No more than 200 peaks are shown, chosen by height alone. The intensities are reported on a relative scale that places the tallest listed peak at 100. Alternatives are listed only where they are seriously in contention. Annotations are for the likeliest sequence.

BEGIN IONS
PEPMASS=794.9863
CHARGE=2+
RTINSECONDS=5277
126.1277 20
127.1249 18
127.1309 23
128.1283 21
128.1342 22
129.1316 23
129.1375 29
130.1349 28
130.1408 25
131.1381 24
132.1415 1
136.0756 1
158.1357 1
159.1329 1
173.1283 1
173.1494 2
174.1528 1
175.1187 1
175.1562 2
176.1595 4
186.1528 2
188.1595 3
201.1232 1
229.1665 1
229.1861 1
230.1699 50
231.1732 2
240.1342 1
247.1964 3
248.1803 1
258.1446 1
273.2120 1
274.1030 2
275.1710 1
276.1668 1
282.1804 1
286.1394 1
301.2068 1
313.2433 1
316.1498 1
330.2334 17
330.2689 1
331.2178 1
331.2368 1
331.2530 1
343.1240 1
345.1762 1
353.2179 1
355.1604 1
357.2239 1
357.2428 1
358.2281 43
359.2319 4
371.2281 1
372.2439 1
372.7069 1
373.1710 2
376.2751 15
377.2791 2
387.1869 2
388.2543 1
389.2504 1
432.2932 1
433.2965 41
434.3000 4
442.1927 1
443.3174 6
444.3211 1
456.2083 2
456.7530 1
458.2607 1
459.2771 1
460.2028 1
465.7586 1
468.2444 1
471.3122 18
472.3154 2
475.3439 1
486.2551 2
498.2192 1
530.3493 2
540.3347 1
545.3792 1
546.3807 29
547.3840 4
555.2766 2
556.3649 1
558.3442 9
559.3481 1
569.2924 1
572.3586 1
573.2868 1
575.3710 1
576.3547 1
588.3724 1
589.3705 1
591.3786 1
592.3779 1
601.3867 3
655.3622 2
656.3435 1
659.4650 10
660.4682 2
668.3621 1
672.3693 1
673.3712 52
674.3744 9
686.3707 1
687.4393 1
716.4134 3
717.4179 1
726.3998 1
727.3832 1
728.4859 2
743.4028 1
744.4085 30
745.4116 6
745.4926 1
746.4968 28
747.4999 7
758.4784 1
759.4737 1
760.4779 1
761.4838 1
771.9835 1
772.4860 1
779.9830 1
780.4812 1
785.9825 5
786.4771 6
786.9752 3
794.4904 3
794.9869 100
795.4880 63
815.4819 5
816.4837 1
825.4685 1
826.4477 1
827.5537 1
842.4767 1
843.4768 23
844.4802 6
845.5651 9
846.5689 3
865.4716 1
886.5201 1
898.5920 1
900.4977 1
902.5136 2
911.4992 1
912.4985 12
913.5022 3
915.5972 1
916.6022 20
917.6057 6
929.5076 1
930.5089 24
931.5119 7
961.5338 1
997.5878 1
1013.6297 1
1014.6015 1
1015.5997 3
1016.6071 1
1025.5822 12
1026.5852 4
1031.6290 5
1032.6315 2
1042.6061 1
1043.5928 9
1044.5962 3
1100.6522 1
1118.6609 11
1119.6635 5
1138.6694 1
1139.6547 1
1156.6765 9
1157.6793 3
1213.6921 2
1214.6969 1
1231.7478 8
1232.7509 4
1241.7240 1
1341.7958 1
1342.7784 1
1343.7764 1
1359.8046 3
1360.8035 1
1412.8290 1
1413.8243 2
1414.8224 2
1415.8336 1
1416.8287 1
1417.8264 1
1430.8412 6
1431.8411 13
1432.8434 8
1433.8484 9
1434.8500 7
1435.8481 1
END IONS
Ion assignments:
376.2751: y1 +K(tmt)
433.2965: y2 +G
546.3807: y3 +I
659.4650: y4 +I
746.4968: y5 +S
845.5651: y6 +V
916.6022: y7 +A
1031.6290: y8 +D
1118.6609: y9 +S
1231.7478: y10 +L
358.2281: b1 +(tmt)-Q
471.3122: b2 +L
558.3442: b3 +S
673.3712: b4 +D
744.4085: b5 +A
843.4768: b6 +V
930.5089: b7 +S
1043.5928: b8 +I
1156.6765: b9 +I
1213.6921: b10 +G
728.4859: y5-H2O
827.5537: y6-H2O
898.5920: y7-H2O
1014.6015: y8-NH3
1100.6522: y9-H2O
540.3347: b3-H2O
655.3622: b4-H2O
656.3435: b4-NH3
726.3998: b5-H2O
727.3832: b5-NH3
825.4685: b6-H2O
826.4477: b6-NH3
912.4985: b7-H2O
1025.5822: b8-H2O
1138.6694: b9-H2O
1139.6547: b9-NH3
330.2334: a1
443.3174: a2
530.3493: a3
716.4134: a5
815.4819: a6
902.5136: a7
1015.5997: a8
785.9825: precursor-H2O^2
786.4771: precursor-NH3^2
794.9869: precursor^2
173.1283: int. LS-CO
201.1232: int. LS
240.1342: int. AVS-H2O
258.1446: int. AVS
274.1030: int. SDA
286.1394: int. DAV
316.1498: int. LSD
371.2281: int. AVSI
373.1710: int. SDAV
387.1869: int. LSDA
230.1699: whole tag
126.1277: reporter ion
127.1249: reporter ion
127.1309: reporter ion
128.1283: reporter ion
128.1342: reporter ion
129.1316: reporter ion
129.1375: reporter ion
130.1349: reporter ion
130.1408: reporter ion
131.1381: reporter ion
132.1415: reporter ion M+1
231.1732: whole tag M+1
331.2368: a1 M+1
359.2319: b1 M+1
377.2791: y1 M+1
434.3000: y2 M+1
444.3211: a2 M+1
472.3154: b2 M+1
547.3840: y3 M+1
559.3481: b3 M+1
660.4682: y4 M+1
674.3744: b4 M+1
717.4179: a5 M+1
745.4116: b5 M+1
747.4999: y5 M+1
786.9752: precursor-NH3^2 M+1
795.4880: precursor^2 M+1
816.4837: a6 M+1
844.4802: b6 M+1
846.5689: y6 M+1
913.5022: b7-H2O M+1
917.6057: y7 M+1
931.5119: b7 M+1
1016.6071: a8 M+1
1026.5852: b8-H2O M+1
1032.6315: y8 M+1
1044.5962: b8 M+1
1119.6635: y9 M+1
1157.6793: b9 M+1
1214.6969: b10 M+1
1232.7509: y10 M+1
Proposed peptides:
  (tmt)-QLSDAVSIIGK(tmt) 0.99
PTMs: a TMT 6/10/11-plex tag on the N-terminus and a TMT 6/10/11-plex tag on K11 | Elemental formula: C65[13C]8H127N15[15N]2O21 | Precursor error: -1.3 ppm | Backbone bonds with an ion: 10 of 10 | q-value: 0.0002 | Protein: Exportin-2 (Cse1, Q9XZU1) | Location: 113-123 | Organism: Drosophila melanogaster | Measured neutral mass: 1587.958 Da | Order not shown by the fragments: none

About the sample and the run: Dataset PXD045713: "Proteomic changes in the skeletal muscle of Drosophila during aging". Species sampled: Drosophila melanogaster. Sample details: run type: fraction series; strain: w1118; material: thorax (skeletal muscle), male; mixed conditions: age 1 week and 8 weeks; fraction: 2. Protease: trypsin. MS2 spectra: HCD, acquired on Orbitrap Fusion.